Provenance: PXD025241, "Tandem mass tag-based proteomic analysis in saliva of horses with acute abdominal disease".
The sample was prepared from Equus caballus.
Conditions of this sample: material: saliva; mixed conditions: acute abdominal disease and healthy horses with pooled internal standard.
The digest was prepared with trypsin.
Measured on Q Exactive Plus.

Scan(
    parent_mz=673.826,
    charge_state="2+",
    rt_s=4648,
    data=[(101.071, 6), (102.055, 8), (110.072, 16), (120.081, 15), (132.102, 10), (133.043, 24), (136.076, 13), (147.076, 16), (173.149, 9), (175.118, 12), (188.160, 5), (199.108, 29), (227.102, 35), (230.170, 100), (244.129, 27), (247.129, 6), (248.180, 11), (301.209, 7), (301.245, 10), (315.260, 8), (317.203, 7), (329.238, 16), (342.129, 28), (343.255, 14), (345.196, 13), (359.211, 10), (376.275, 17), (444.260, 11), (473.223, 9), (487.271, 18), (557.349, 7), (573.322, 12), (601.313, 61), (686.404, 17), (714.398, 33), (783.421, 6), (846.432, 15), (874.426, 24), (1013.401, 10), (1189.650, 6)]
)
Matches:
- (tmt)-EQNIC(cam)PEDL (0.99)
Elemental formula: C53[13C]4H92N13[15N]O21S; Calculated mass: 1345.6387 Da; Cleavages seen: 7 of 8; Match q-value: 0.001; Organism: Equus caballus; Neutral mass: 1345.637 Da; Order not shown by the fragments: P6-E7
Peak identities:
230.170  cleaved tag
601.313  b3
714.398  b4
342.129  internal PED
133.043  immonium C(cam)
874.426  b5
487.271  b2
686.404  a4
846.432  a5
573.322  a3
132.102  y1
359.211  b1
473.223  y4
102.055  immonium E
247.129  y2
101.071  immonium Q